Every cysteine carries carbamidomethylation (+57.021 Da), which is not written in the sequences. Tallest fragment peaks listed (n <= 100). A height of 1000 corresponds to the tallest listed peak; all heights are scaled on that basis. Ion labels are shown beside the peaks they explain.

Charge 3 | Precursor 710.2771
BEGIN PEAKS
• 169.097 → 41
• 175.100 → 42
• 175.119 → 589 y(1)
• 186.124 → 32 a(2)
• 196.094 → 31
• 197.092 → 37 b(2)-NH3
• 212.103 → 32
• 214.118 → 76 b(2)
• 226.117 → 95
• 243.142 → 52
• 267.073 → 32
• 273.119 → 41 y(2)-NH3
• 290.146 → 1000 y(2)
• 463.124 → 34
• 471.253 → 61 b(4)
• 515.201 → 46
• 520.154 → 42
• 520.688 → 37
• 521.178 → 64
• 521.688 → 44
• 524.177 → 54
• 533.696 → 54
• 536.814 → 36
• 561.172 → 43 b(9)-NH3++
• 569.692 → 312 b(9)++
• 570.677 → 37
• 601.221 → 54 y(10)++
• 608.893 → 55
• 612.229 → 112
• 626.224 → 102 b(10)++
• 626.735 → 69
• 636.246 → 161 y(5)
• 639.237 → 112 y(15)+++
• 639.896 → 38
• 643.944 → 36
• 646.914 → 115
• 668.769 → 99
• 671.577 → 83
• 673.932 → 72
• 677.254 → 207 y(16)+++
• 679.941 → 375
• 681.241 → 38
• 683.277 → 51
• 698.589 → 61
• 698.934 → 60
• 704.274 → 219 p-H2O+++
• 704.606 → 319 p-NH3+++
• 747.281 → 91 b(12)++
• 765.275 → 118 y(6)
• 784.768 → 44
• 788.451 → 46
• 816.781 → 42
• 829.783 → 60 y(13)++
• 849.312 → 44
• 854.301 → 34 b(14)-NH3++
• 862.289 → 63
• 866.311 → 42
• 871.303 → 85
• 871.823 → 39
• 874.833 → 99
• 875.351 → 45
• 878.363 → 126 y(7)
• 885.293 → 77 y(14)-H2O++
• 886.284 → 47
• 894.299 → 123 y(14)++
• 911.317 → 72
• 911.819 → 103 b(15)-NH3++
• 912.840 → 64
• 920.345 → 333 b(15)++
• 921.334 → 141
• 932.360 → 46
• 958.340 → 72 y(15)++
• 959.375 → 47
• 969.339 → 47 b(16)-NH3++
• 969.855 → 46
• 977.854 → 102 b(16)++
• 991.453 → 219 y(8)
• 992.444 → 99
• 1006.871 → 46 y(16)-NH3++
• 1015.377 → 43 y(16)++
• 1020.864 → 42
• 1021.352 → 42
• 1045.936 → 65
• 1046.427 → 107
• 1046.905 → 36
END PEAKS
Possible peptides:
1. VNKECCHGDLLECADDR with a calcium ion in place of two protons (+37.947 Da) (unlocalised) (prob. 0.90)
From protein: Albumin (Alb, P07724); Species: Mus musculus

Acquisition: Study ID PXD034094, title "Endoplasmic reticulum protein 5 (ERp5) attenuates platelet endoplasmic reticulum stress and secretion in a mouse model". Sample from Mus musculus. The study asks how loss of the intracellular protein disulphide isomerase ERp5 (Pdia6) affects platelet ER stress and secretion, using mice with a platelet-specific ERp5 knockout (Pf4Cre+/ERp5fl/fl) and wild-type controls. Platelet lysates and thrombin-activated releasates were profiled by label-free proteomics. Experimental condition: genotype: wild type; material: platelet releasate; treatment: thrombin 0.5 U/ml; time: 5 min; sex: male. Proteolytic enzyme: trypsin. Acquisition details: instrument Q Exactive HF, fragmentation HCD.